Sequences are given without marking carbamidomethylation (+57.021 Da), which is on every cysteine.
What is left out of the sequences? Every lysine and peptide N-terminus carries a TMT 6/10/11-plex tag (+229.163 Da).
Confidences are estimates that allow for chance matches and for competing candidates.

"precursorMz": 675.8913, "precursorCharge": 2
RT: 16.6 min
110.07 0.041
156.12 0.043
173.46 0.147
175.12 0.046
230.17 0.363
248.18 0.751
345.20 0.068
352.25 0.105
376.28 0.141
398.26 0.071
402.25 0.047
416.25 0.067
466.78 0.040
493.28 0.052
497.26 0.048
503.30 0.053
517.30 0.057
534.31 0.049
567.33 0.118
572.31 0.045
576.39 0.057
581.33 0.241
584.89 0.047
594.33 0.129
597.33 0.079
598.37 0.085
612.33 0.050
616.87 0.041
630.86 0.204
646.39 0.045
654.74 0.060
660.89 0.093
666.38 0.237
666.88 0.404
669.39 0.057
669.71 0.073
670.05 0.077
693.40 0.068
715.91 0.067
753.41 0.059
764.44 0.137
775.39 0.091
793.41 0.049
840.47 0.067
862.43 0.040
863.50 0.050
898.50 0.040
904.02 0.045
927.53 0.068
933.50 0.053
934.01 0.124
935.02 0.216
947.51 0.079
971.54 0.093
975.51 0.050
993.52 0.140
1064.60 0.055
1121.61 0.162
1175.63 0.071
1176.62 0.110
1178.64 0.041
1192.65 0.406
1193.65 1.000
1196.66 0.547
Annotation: 376.28 y1, 576.39 y3, 927.53 y6, 1064.60 y7, 775.39 b5, 862.43 b6, 975.51 b7, 947.51 a7, 666.88 parent-H2O^2, 110.07 H immonium, 230.17 cleaved tag
Top candidate: GHSLESIK and a sodium ion in place of a proton (+21.982 Da), position not fixed by the fragments
Probability: 0.40
Measured neutral mass: 1349.768 Da

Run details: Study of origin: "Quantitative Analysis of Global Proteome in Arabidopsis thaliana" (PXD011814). In terms of species, the sample is from Arabidopsis thaliana. Quantitative proteomics of Arabidopsis thaliana seedlings comparing the gr1 mutant with wild type. Samples were TMT 6-plex labelled, pooled and fractionated by high pH reverse-phase HPLC, so each run is one fraction of the mixed sample. The sample: material: seedling. Digested with trypsin. Data were collected with HCD fragmentation on Q Exactive.